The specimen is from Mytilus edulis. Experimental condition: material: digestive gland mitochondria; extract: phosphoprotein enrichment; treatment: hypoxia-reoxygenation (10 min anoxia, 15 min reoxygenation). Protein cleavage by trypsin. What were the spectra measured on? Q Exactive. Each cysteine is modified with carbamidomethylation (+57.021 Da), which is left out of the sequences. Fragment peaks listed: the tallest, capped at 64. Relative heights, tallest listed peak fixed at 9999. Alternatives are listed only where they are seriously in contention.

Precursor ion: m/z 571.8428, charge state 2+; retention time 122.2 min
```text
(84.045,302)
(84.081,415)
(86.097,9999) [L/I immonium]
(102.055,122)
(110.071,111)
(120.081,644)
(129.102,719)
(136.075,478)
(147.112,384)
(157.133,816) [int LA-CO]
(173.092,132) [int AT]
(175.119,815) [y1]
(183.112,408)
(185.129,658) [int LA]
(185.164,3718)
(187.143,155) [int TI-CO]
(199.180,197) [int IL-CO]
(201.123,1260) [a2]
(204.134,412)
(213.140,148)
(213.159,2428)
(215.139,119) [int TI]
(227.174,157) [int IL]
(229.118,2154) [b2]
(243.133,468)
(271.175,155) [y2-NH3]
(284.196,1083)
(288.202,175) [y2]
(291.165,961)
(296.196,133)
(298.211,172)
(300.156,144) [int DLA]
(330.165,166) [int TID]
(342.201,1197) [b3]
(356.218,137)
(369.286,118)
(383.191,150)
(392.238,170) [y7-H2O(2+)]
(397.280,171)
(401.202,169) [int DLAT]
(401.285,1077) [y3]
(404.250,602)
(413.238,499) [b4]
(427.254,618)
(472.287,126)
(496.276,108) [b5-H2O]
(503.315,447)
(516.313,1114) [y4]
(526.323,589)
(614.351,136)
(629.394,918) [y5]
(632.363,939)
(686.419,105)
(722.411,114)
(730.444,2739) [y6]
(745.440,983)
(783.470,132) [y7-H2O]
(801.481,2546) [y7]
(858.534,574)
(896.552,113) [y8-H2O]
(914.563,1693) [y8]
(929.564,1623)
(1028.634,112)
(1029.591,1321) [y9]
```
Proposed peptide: IDLATIDILR, probability 99%
PTMs: none
Calculated monoisotopic mass: 1141.6707 Da
Precursor mass error: +0.3 ppm
Backbone bonds with an ion: 9 of 9
From protein: Uncharacterized protein (MEDL_67224, A0A8S3VPH3)
Position in protein: 563-572
Organism: Mytilus edulis
Order taken from the database: none